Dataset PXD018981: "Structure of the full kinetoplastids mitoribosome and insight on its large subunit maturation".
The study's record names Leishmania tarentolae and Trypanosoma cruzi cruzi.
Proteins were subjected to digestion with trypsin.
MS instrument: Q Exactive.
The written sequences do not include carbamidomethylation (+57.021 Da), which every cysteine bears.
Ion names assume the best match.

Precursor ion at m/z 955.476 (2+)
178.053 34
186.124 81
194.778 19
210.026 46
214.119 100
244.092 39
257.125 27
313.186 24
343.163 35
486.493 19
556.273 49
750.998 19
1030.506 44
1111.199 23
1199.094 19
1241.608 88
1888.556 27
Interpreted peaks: 257.125 (y2) | 1030.506 (y8) | 1241.608 (y10) | 214.119 (b2) | 313.186 (b3) | 556.273 (b5) | 186.124 (a2) | 244.092 (NE internal) | 343.163 (VNE internal)
Best hit: NVVNELPNPWIDYVTH
Confidence in the match: 0.90
PTMs: none
Monoisotopic mass: 1908.9370 Da
Cleavages seen: 6 of 15
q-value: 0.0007
Protein: Uncharacterized protein (LtaPh_2409100, A0A640KI98)
Residues: 671-686
Organism: Leishmania tarentolae
Peptide ends: one end was not made by the enzyme